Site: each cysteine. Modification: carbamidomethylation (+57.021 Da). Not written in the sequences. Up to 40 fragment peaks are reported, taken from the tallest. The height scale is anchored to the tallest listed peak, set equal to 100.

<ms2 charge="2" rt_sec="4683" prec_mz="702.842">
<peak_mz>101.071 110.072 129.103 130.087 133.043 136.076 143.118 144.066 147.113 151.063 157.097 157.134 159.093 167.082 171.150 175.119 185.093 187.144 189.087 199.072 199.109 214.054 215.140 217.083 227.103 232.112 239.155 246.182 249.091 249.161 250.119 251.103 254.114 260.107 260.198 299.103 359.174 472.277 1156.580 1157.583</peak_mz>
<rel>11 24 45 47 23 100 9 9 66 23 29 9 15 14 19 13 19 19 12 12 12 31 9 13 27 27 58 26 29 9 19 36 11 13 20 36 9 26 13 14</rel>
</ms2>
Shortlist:
1. TM[+15.9949]SVDEFTAFLK | probable
Explained intensity: 27%
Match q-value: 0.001
From protein: Threonine--tRNA ligase (thrS, A0AA87NLQ4)
Order taken from the database: T1-M2, S3-F10
Identified fragments: y(1) = 147.113 | y(2) = 260.198 | y(10) = 1156.580 | b(2) = 249.091 | y(1)-H2O = 129.103 | y(1)-NH3 = 130.087 | b(2)-CH4SO = 185.093 | y(10) M+1 = 1157.583

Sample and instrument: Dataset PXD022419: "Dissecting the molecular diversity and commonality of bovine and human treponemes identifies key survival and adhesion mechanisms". Recorded for this sample: organism: Treponema sp. T19; material: cell pellet. The proteins underwent trypsin digestion. MS/MS acquired on Q Exactive.